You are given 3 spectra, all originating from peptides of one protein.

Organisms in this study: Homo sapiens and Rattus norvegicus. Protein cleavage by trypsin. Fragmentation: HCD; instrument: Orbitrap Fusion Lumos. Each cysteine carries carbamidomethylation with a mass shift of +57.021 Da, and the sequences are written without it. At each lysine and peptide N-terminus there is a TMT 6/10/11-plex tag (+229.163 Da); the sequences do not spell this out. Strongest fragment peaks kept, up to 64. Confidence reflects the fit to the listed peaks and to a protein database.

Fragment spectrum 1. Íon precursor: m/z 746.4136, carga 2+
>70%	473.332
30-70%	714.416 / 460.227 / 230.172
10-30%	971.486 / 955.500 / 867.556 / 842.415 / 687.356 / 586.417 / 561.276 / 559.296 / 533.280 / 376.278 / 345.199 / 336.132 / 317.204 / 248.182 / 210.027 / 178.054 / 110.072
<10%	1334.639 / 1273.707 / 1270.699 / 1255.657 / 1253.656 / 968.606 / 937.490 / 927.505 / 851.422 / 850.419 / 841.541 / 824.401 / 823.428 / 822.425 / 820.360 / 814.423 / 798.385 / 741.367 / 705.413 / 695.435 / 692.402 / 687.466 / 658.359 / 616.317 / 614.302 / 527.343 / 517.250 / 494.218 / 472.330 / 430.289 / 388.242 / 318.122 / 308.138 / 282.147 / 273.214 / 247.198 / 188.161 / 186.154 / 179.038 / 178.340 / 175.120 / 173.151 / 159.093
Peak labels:
whole tag: 230.172
a1: 317.204
b1: 345.199
y1: 376.278
b2: 460.227
y2: 473.332
a3: 533.280
b3: 561.276
y3: 586.417
y4: 687.466
precursor-64(2+): 714.416
b5-64: 741.367
b6-64: 842.415
y6-64: 867.556
b7-64: 955.500
y7-64: 968.606
Top candidate: DDTPM(ox)TLPK [0.99]

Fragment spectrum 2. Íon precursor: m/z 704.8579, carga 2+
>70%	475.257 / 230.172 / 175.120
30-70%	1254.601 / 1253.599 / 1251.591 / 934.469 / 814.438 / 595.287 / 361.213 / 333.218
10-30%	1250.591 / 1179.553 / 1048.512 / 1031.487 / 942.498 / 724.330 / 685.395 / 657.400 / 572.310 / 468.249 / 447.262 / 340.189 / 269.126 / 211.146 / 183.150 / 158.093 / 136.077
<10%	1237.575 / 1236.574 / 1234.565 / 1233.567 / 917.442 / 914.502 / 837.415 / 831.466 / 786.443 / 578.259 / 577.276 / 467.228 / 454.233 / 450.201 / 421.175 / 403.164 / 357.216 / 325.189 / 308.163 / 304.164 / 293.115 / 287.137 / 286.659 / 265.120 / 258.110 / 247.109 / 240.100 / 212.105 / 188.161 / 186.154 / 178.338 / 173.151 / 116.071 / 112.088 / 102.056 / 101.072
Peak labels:
imm. Q: 101.072
imm. E: 102.056
imm. R-17: 112.088
imm. Y: 136.077
y1-17: 158.093
y1: 175.120
internal PL-28: 183.150
internal PL: 211.146
internal NP: 212.105
whole tag: 230.172
internal EQ-18: 240.100
internal EQ: 258.110
internal YE-28: 265.120
y2-17: 287.137
internal YE: 293.115
y2: 304.164
internal NPL: 325.189
a1: 333.218
internal PLE: 340.189
b1: 361.213
internal EQY-18: 403.164
internal EQY: 421.175
a2: 447.262
y3-17: 450.201
internal NPLE: 454.233
y3: 467.228
internal PLEQ: 468.249
b2: 475.257
b3: 572.310
y4-18: 577.276
y4-17: 578.259
y4: 595.287
a4: 657.400
b4: 685.395
y5: 724.330
a5: 786.443
b5: 814.438
y6: 837.415
a6: 914.502
y7-17: 917.442
y7: 934.469
b6: 942.498
y8-17: 1031.487
y8: 1048.512
Top candidate: MNPLEQYER [0.99]

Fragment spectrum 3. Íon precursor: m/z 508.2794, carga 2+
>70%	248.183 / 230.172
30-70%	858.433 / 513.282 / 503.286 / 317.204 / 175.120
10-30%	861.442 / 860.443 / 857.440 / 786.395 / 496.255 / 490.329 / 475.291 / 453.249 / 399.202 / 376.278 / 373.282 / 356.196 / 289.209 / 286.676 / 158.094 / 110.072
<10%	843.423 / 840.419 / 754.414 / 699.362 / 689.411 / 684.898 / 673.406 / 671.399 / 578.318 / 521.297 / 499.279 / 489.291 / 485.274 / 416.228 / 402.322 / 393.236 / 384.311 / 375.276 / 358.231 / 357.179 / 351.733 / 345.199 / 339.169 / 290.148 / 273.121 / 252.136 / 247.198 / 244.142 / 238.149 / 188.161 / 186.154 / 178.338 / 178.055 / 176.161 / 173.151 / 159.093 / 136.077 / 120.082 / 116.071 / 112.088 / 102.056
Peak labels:
imm. R-17: 112.088
y1-17: 158.094
imm. W: 159.093
y1: 175.120
whole tag: 230.172
y2-18: 244.142
internal PPG: 252.136
a1: 289.209
b1: 317.204
internal PPGS: 339.169
y4-17: 399.202
y4: 416.228
a2: 475.291
b2-18: 485.274
y5-17: 496.255
precursor-18(2+): 499.279
b2: 503.286
y5: 513.282
y6: 699.362
b5: 754.414
Top candidate: SWPPGSR [0.98]

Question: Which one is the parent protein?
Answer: Amyloid beta precursor like protein 1 (APLP1, P51693, Homo sapiens).

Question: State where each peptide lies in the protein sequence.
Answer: SWPPGSR (230-236), DDTPMTLPK (517-525), MNPLEQYER (540-548).

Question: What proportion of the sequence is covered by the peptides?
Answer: Together they cover 25 out of 650 residues (4%).